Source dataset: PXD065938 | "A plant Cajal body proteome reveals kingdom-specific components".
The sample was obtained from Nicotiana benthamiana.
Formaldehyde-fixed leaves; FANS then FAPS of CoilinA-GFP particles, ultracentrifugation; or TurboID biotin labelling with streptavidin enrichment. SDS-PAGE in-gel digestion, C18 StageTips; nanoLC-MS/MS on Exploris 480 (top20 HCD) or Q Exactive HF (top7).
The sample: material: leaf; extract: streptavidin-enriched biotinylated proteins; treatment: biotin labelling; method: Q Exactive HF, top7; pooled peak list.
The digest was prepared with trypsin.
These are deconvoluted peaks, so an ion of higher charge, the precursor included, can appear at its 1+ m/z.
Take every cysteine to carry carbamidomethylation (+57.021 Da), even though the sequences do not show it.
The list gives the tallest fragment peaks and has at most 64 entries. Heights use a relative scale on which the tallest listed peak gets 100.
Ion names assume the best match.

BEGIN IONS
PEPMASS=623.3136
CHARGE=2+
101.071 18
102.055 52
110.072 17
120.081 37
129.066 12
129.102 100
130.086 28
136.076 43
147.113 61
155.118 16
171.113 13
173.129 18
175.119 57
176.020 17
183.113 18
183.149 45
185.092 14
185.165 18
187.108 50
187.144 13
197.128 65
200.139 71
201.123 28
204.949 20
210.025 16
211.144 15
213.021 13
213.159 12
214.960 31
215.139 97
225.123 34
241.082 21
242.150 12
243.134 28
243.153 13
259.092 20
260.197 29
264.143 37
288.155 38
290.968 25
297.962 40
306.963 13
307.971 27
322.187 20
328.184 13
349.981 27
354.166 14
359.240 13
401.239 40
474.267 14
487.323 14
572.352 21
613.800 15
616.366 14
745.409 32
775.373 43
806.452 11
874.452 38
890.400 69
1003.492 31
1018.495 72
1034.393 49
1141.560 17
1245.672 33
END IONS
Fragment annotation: {"a1+": 102.055, "y1-H2O+": 129.102, "y1-NH3+": 130.086, "y1+": 147.113, "a2+": 215.139, "b2-H2O+": 225.123, "b2+": 243.134, "y2+": 260.197, "b3-H2O+": 354.166, "y4+": 487.323, "y5+": 616.366, "y6+": 745.409, "y7+": 874.452, "y8+": 1003.492}
Top candidate: ELEEEENILK [confident, 99%]
Molecular formula: C53H88N12O22
Theoretical neutral mass: 1244.6136 Da
Mass error: -0.8 ppm
Explained intensity: 29%
Cleavages seen: 7 of 9